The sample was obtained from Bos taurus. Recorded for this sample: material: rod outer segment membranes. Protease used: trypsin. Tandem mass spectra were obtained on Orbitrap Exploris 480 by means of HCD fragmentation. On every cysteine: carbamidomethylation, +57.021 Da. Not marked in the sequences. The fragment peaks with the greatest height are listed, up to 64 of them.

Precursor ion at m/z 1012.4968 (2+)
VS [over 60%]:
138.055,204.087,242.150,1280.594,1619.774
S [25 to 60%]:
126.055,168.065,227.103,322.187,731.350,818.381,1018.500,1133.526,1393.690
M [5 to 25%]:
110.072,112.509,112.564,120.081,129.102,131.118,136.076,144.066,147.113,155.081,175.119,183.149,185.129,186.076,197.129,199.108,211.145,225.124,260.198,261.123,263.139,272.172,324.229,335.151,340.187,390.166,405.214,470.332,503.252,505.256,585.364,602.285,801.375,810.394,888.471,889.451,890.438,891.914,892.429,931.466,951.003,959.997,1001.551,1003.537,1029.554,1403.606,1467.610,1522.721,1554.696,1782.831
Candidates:
- LQYPELFDSLSPEAVRC, 0.99
Modified residues: only the fixed ones; Calculated mass: 2022.9721 Da; Mass error: +3.4 ppm; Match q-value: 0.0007; Source protein: Retinaldehyde-binding protein 1 (RLBP1, P10123); Residues: 122-138; Neutral mass: 2022.979 Da; Termini: one end was not made by the enzyme
Fragment ions: 120.081 imm(F), 136.076 imm(Y), 199.108 PE-CO internal, 225.124 b2-NH3, 227.103 PE internal, 242.150 b2, 261.123 YP internal, 335.151 y2, 340.187 PEL internal, 390.166 YPE internal, 405.214 b3, 503.252 YPEL internal, 505.256 y4, 602.285 PELFD internal, 731.350 y6, 810.394 y14 2+, 818.381 y7, 891.914 y15 2+, 931.466 y8, 1018.500 y9, 1133.526 y10, 1280.594 y11, 1393.690 y12, 1522.721 y13, 1619.774 y14, 1782.831 y15